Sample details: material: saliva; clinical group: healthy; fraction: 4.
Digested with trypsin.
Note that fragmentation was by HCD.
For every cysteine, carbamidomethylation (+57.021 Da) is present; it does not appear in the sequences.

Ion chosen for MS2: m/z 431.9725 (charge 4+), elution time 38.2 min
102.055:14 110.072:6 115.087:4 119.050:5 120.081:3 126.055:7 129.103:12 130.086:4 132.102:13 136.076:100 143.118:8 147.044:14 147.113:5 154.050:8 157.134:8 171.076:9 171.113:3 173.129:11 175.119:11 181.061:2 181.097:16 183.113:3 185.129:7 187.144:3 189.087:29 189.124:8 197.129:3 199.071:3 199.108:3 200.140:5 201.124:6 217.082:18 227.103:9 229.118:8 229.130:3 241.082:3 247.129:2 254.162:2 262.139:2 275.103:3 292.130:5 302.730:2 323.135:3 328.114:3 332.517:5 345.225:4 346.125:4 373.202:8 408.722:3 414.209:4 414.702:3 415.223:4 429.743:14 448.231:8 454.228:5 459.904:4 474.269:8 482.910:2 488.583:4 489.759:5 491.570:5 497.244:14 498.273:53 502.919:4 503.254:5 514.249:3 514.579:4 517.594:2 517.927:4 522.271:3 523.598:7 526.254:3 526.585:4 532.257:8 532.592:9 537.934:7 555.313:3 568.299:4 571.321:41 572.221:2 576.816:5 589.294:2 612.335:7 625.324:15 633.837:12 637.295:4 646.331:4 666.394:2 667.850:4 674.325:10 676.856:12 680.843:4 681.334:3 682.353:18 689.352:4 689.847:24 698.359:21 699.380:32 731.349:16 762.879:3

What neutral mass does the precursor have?
The expression (m/z − 1.00728) × 4 evaluates to 1723.861 Da.

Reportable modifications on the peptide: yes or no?
The answer is yes: deamidation on N5.

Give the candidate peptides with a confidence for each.
LSEEN(+0.98)RHLRDEGLR
Confidence: 98%
Competing matches: none

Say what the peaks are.
| m/z | ion |
|---|---|
| 498.273 | y8^2 |
| 689.847 | y11-NH3^2 |
| 698.359 | y11^2 |
| 625.324 | y10-NH3^2 |
| 429.743 | y7^2 |
| 102.055 | imm E |
| 633.837 | y10^2 |
| 173.129 | a2 |
| 175.119 | y1 |
| 474.269 | y4 |
| 373.202 | y6^2 |
| 537.934 | y13^3 |
| 201.124 | b2 |
| 110.072 | imm H |
| 489.759 | y8-NH3^2 |
| 332.517 | y8^3 |
| 689.352 | y11-H2O^2 |
| 517.927 | b13^3 M+1 |
| 345.225 | y3 |
| 346.125 | int SEE |
| 762.879 | y12^2 |
| 183.113 | b2-H2O |
| 328.114 | int SEE-H2O |
| 589.294 | y5 |
| 517.594 | b13^3 |

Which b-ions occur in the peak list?
b2 and b13.

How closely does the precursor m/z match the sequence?
That is an error of +0.4 ppm, since the calculated m/z is 431.9723.

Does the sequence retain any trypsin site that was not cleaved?
Yes, 2; the enzyme did not cut after R6 and R9.

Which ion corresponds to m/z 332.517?
The peak at m/z 332.517 belongs to y8^3, i.e. the last 8 residues (HLRDEGLR), charge 3+.